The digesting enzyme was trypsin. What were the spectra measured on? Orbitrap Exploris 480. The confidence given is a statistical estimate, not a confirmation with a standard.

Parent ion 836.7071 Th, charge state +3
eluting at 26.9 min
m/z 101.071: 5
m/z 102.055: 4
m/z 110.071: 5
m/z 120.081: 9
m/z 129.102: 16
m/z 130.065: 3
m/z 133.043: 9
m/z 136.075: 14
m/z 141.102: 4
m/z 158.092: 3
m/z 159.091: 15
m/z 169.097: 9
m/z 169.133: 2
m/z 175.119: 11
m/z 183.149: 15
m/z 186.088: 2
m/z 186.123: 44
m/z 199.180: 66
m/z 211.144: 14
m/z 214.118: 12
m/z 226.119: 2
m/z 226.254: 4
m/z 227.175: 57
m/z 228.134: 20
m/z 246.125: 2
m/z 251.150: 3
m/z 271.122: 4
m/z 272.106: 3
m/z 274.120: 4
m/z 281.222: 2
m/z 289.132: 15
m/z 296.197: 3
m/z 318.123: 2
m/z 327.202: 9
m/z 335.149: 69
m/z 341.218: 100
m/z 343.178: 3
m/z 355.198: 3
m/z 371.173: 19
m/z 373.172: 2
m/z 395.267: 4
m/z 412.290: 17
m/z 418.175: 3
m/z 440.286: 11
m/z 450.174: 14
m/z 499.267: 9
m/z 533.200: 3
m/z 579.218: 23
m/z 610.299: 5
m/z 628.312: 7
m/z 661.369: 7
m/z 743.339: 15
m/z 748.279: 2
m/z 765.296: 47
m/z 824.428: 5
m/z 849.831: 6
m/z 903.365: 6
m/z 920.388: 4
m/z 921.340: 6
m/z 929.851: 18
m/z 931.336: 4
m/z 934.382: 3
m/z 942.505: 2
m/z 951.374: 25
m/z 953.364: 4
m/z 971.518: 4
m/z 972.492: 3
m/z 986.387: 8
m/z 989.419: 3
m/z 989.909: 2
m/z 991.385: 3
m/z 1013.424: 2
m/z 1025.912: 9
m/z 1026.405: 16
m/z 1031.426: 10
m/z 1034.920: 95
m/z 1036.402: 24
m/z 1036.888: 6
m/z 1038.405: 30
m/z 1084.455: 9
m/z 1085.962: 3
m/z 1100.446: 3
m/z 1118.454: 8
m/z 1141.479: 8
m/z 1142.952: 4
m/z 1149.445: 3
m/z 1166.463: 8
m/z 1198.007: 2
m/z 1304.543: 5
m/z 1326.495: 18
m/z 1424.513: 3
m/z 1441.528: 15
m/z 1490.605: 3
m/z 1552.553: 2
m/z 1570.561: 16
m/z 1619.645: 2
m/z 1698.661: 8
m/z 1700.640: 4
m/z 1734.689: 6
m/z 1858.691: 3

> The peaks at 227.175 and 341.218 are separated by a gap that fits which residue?
The residue mass of asparagine (N) is 114.043, which matches the gap of 114.043.

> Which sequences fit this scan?
1. ILNVPLC[+57.0215]KEDC[+57.0215]QSWWEDC[+57.0215]R - 99%

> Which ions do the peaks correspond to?
y1	175.119
y2	335.149
y3	450.174
y4	579.218
y5	765.296
y6	951.374
y7	1038.405
y8	1166.463
y9	1326.495
y10	1441.528
y11	1570.561
y12	1698.661
y12(2+)	849.831
y13	1858.691
y13(2+)	929.851
y14(2+)	986.387
y15(2+)	1034.920
y16(2+)	1084.455
y17(2+)	1141.479
y18(2+)	1198.007
b2	227.175
b3	341.218
b4	440.286
y1-NH3	158.092
y2-NH3	318.123
y5-NH3	748.279
y8-NH3	1149.445
y10-NH3	1424.513
y11-H2O	1552.553
y13-NH3(2+)	921.340
y15-H2O(2+)	1025.912
y15-NH3(2+)	1026.405
a2	199.180
a4	412.290
internal-PL-CO	183.149
internal-NV-CO	186.123
internal-PL	211.144
internal-NV	214.118
internal-LN	228.134
internal-LC[+57.0215]-CO	246.125
internal-LC[+57.0215]	274.120
internal-C[+57.0215]K	289.132
internal-LNV	327.202
internal-PLC[+57.0215]	371.173
internal-KED	373.172
internal-C[+57.0215]KE	418.175
internal-PLC[+57.0215]K	499.267
internal-C[+57.0215]KED	533.200
internal-PLC[+57.0215]KE	628.312
internal-PLC[+57.0215]KED	743.339
immonium Q	101.071
immonium E	102.055
immonium C(cam)	133.043
immonium W	159.091

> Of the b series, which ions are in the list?
b2, b3 and b4.

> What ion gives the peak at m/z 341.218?
m/z 341.218 = b3; the first 3 residues (ILN), charge 1+.

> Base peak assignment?
The signal at m/z 341.218 is annotated b3: the first 3 residues (ILN), charge 1+.